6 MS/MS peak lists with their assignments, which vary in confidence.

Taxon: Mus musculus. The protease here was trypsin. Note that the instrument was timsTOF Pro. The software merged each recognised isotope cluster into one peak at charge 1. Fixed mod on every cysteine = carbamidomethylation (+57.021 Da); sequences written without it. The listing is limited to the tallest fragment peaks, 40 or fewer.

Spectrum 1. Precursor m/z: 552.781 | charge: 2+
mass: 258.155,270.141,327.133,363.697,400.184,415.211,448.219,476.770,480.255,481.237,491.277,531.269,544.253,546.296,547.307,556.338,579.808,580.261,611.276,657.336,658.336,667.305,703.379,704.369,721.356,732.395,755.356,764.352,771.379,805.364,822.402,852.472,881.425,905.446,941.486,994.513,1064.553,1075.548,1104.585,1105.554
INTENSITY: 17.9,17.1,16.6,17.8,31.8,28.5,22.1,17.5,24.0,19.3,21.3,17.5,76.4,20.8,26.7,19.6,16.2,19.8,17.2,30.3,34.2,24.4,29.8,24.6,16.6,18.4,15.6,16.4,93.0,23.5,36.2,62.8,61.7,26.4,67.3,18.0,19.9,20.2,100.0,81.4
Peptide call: YGLNIEMHK (99%)
Monoisotopic mass: 1103.5434 Da
Explained intensity: 25%
Neutral mass: 1103.547 Da
Fragment annotation:
415.211  y3
448.219  b4
544.253  y4
657.336  y5
771.379  y6
941.486  y8

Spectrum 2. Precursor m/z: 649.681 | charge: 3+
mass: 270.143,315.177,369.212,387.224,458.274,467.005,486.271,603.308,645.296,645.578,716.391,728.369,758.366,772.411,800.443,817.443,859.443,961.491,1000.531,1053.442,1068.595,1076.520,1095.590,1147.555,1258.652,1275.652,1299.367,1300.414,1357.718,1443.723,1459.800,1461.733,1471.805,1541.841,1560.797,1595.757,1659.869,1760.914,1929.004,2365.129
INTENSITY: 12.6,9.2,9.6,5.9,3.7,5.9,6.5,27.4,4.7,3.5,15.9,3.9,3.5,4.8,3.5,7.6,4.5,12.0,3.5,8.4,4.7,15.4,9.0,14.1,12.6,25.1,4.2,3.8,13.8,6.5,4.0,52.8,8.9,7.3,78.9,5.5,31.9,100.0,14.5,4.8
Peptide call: no peptide assigned
Neutral mass: 1946.021 Da

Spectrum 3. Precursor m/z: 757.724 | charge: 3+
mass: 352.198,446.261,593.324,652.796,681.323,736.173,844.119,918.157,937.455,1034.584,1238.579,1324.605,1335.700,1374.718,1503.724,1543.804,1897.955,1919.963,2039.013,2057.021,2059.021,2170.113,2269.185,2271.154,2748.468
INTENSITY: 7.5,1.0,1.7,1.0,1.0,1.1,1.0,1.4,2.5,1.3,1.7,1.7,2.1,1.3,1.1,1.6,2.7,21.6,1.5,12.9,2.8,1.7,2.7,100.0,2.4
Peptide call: TLHPACSGLHYSLQLFEGLK (90%)
Monoisotopic mass: 2270.1518 Da
Explained intensity: 86%
Neutral mass: 2270.150 Da
Fragment annotation:
352.198  b3
446.261  y4
593.324  y5
937.455  b9
1034.584  y9
1324.605  b12
1919.963  y17
2039.013  y18-18
2057.021  y18
2170.113  y19
2271.154  precursor

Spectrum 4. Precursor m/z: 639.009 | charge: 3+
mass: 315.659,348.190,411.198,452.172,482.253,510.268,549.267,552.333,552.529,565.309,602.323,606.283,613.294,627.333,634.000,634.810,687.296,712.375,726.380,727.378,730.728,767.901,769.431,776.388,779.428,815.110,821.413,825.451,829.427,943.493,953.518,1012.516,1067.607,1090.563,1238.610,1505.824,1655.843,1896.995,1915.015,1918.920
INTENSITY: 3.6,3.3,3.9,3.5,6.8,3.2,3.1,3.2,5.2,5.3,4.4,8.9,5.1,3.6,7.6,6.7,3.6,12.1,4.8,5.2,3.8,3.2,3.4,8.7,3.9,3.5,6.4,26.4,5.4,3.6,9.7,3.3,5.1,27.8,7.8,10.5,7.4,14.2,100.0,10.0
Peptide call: QTQATT[-18.0106]LVHQIFGGYLR (40%) / QTQAT[-18.0106]TLVHQIFGGYLR (40%) / something unlisted (20%)
Neutral mass: 1914.005 Da
Fragment annotation for the leading candidate:
411.198  b4-18
565.309  y5
602.323  b11^2
613.294  b6
712.375  y6
726.380  b7
779.428  y14^2
825.451  b8
953.518  y8
1090.563  b10
1915.015  precursor

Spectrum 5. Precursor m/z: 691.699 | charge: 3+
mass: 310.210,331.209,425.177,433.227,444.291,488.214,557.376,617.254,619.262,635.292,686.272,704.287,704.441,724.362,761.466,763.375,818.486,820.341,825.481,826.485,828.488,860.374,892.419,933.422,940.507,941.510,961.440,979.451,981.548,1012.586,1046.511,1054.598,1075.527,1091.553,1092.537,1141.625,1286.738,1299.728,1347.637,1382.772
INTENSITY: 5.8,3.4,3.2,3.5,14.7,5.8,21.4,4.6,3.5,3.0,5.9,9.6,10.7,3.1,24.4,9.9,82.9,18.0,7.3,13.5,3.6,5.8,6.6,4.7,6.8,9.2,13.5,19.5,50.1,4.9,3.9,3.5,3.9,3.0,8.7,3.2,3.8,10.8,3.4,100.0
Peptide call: FKPDFGAESIYGGFLLGVR (99%)
Monoisotopic mass: 2072.0731 Da
Explained intensity: 53%
Neutral mass: 2072.075 Da
Fragment annotation:
331.209  y3
444.291  y4
488.214  int. PDFGA
557.376  y5
617.254  int. PDFGAE
704.441  y6
761.466  y7
763.375  b7
818.486  y8
892.419  b8
961.440  b9-18
979.451  b9
981.548  y9
1092.537  b10

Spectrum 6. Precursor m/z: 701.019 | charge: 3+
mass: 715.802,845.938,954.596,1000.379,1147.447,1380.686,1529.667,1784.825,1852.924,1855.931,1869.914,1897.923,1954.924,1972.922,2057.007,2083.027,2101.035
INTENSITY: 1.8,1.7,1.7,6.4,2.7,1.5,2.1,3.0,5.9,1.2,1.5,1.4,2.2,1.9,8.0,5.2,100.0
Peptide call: TFYGLHQDFPSVVVVGLGK with a calcium ion in place of two protons (+37.947 Da) (unlocalised) (40%) / something unlisted (60%)
Neutral mass: 2100.035 Da
Fragment annotation:
715.802  b12^2
954.596  y10
1000.379  b8
1147.447  b9
1529.667  b13
1784.825  b16
1852.924  y17
1869.914  a17
1897.923  b17
1954.924  b18
2101.035  precursor